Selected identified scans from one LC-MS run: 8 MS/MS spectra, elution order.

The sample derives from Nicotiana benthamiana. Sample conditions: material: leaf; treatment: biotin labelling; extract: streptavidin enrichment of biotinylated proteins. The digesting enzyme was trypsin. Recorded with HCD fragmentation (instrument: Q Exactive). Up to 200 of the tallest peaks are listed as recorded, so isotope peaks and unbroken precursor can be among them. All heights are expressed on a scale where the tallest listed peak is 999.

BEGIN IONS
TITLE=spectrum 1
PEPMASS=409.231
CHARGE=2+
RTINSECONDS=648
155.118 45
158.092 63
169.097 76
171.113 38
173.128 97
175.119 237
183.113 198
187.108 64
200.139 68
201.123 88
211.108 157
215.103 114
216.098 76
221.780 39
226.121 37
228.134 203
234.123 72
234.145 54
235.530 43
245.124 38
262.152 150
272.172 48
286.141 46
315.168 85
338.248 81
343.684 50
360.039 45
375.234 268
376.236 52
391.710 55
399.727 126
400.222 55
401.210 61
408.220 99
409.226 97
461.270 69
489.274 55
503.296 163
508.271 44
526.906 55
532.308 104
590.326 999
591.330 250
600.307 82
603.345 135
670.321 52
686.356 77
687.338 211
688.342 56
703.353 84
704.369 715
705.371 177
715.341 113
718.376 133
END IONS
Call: LNSQLSR
Conf.: 99%
Fragment annotation: 158.09 y1-NH3+, 173.13 int. LS-CO, 175.12 y1+, 183.11 int. LS-H2O, 200.14 a2+, 201.12 int. LS, 211.11 b2-NH3+, 216.10 int. SQ, 228.13 b2+, 245.12 y2-NH3+, 262.15 y2+, 315.17 b3+, 343.68 y6-H2O++, 375.23 y3+, 376.24 y3+ iso1, 400.22 p-H2O++, 503.30 y4+, 590.33 y5+, 591.33 y5+ iso1, 686.36 y6-H2O+, 687.34 y6-NH3+, 688.34 y6-NH3+ iso1, 704.37 y6+, 705.37 y6+ iso1

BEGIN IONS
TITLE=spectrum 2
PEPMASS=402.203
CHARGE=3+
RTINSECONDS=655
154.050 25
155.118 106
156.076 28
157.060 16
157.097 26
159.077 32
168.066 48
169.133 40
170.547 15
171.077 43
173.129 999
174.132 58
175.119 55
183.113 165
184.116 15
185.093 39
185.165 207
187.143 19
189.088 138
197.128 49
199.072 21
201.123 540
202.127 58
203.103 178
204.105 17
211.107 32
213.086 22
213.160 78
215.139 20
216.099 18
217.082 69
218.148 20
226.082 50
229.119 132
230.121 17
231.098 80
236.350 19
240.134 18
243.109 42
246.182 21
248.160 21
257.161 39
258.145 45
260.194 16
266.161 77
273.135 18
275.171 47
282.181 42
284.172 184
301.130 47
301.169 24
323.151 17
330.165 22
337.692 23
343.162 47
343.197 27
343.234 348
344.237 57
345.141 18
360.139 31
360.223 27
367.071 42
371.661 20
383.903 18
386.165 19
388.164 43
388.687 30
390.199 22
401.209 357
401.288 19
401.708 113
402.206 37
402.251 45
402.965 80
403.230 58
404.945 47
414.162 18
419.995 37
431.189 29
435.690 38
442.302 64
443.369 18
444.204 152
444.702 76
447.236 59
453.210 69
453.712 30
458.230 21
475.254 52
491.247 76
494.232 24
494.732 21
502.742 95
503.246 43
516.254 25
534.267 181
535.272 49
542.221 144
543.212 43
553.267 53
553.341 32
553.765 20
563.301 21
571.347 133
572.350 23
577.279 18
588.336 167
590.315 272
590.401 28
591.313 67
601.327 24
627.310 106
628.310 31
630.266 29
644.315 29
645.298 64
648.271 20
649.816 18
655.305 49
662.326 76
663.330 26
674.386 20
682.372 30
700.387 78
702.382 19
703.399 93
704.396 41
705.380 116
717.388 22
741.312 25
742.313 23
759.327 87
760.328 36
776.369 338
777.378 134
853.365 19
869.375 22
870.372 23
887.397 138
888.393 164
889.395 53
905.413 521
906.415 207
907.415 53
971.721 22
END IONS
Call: VTVENQSYHK
Conf.: 99%
Fragment annotation: 173.13 a2+, 174.13 a2+ iso1, 183.11 b2-H2O+, 184.12 b2-H2O+ iso1, 201.12 b2+, 202.13 b2+ iso1, 211.11 int. VE-H2O, 216.10 int. QS, 229.12 int. VE, 230.12 int. VE iso1, 243.11 int. NQ, 266.16 y2-H2O+, 273.14 int. YH-CO, 282.18 b3-H2O+, 284.17 y2+, 301.13 int. YH, 323.15 y5-NH3++, 330.17 int. TVE, 343.16 int. VEN, 388.16 int. SYH, 388.69 y6++, 402.21 p+++, 444.20 y7-H2O++, 444.70 y7-H2O++ iso1, 447.24 y3+, 453.21 y7++, 453.71 y7++ iso1, 494.23 y8-NH3++, 494.73 y8-NH3++ iso1, 502.74 y8++, 503.25 y8++ iso1, 516.25 y4-H2O+, 534.27 y4+, 535.27 y4+ iso1, 553.27 y9++, 553.77 y9++ iso1, 644.32 y5-H2O+, 645.30 y5-NH3+, 662.33 y5+, 663.33 y5+ iso1, 776.37 y6+, 777.38 y6+ iso1, 887.40 y7-H2O+, 888.39 y7-NH3+, 889.40 y7-NH3+ iso1, 905.41 y7+, 906.42 y7+ iso1, 907.42 y7+ iso2

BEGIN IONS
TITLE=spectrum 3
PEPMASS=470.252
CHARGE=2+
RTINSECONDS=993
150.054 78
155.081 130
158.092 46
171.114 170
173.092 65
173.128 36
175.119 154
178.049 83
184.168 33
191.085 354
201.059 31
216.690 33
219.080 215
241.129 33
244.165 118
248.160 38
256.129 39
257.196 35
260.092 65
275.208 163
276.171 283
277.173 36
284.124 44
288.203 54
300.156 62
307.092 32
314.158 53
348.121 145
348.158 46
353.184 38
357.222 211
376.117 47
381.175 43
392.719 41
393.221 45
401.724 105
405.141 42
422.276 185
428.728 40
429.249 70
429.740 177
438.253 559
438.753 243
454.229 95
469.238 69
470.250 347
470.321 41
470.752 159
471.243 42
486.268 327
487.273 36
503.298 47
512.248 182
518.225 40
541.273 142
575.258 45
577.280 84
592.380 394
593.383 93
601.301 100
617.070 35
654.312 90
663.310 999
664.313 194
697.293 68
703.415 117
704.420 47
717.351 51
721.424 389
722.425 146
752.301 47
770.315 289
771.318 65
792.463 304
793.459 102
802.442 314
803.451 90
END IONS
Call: M(ox)AEGIFKK
Conf.: 99%
Fragment annotation: 155.08 b2-CH4SO+, 191.09 a2+, 219.08 b2+, 257.20 y2-H2O+, 275.21 y2+, 284.12 b3-CH4SO+, 300.16 int. EGI, 348.12 b3+, 405.14 b4+, 422.28 y3+, 438.25 p-CH4SO++, 438.75 p-CH4SO++ iso1, 454.23 b5-CH4SO+, 470.25 p++, 470.75 p++ iso1, 518.23 b5+, 592.38 y5+, 593.38 y5+ iso1, 601.30 b6-CH4SO+, 703.42 y6-H2O+, 704.42 y6-H2O+ iso1, 721.42 y6+, 722.43 y6+ iso1, 792.46 y7+, 793.46 y7+ iso1

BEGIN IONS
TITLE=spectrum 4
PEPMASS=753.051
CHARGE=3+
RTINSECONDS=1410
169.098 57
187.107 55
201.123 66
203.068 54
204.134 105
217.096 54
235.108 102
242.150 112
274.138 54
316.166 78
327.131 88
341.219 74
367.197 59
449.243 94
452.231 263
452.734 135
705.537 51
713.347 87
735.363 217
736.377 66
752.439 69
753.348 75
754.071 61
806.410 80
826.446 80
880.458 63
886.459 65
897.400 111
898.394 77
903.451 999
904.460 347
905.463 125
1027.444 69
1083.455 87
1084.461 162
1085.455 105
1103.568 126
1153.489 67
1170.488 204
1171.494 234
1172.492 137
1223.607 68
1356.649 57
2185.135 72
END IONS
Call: IQVSNGNLAQESLPASQQTGSK
Conf.: 90%
Fragment annotation: 169.10 int. PA, 187.11 int. VS, 201.12 int. SL, 242.15 b2+, 274.14 y3-NH3+, 341.22 b3+, 452.23 y9++, 452.73 y9++ iso1, 713.35 b7+, 735.36 y7+, 806.41 y8+, 826.45 b8+, 880.46 b9-NH3+, 903.45 y9+, 904.46 y9+ iso1, 905.46 y9+ iso2, 1103.57 y11+, 1223.61 b12-H2O+
Likely also present: FSVSGEGEGDATYGK (2+, m/z 752.33): 204.13 y2+, 235.11 b2+, 367.20 y3+, 897.40 y9+, 1083.46 y11+, 1170.49 y12+

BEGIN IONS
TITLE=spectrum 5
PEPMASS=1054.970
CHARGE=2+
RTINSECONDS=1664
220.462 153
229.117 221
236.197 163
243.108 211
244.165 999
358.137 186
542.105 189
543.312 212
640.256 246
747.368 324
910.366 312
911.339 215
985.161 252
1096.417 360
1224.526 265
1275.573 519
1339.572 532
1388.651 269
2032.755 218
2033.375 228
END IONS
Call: VENQDAIDAC(cam)M(ox)VGM(ox)LADPK
Conf.: 90%
Fragment annotation: 229.12 b2+, 243.11 int. NQ, 244.17 y2+, 358.14 int. NQD, 543.31 y5+, 640.26 b6-NH3+, 747.37 y7+, 1275.57 y12-CH4SO+, 1339.57 y12+, 1388.65 y13-CH4SO+

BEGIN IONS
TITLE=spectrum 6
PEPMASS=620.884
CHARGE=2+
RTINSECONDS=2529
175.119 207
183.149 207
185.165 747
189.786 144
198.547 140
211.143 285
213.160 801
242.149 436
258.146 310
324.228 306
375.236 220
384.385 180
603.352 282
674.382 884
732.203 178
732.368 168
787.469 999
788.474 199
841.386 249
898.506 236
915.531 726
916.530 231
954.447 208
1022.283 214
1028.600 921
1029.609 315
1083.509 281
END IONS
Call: IVIQLALDLSR
Conf.: 99%
Fragment annotation: 175.12 y1+, 185.17 a2+, 213.16 b2+, 242.15 int. IQ, 375.24 y3+, 603.35 y5+, 674.38 y6+, 787.47 y7+, 788.47 y7+ iso1, 898.51 y8-NH3+, 915.53 y8+, 916.53 y8+ iso1, 1028.60 y9+, 1029.61 y9+ iso1

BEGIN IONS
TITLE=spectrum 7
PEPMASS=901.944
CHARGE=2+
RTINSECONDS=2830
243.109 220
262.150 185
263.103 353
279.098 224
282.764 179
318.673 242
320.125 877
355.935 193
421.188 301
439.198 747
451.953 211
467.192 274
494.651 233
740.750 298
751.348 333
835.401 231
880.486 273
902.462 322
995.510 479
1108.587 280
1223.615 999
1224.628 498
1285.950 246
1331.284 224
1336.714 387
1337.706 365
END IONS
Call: FDGFIDLDGYDTIALK
Conf.: 90%
Fragment annotation: 263.10 b2+, 279.10 int. YD, 320.13 b3+, 439.20 a4+, 467.19 b4+, 880.49 y8+, 995.51 y9+, 1108.59 y10+, 1223.62 y11+, 1224.63 y11+ iso1, 1336.71 y12+, 1337.71 y12+ iso1

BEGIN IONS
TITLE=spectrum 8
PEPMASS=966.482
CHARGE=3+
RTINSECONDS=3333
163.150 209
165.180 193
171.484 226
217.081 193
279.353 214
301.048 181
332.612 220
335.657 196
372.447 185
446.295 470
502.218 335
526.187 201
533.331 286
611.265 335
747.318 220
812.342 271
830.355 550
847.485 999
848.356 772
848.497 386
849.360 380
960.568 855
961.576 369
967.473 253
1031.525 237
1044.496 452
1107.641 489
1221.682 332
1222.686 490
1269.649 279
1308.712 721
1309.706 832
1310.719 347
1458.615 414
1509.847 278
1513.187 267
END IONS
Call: SPSETSSATPVSEESISNFISQVSSLVK
Conf.: 90%
Fragment annotation: 217.08 int. SE, 446.30 y4+, 502.22 b5+, 533.33 y5+, 747.32 b8+, 830.36 b9-H2O+, 847.49 y8+, 848.36 b9+, 849.36 b9+ iso1, 960.57 y9+, 961.58 y9+ iso1, 1044.50 b11+, 1107.64 y10+, 1221.68 y11+, 1222.69 y11+ iso1, 1308.71 y12+, 1309.71 y12+ iso1, 1310.72 y12+ iso2, 1458.62 b15-H2O+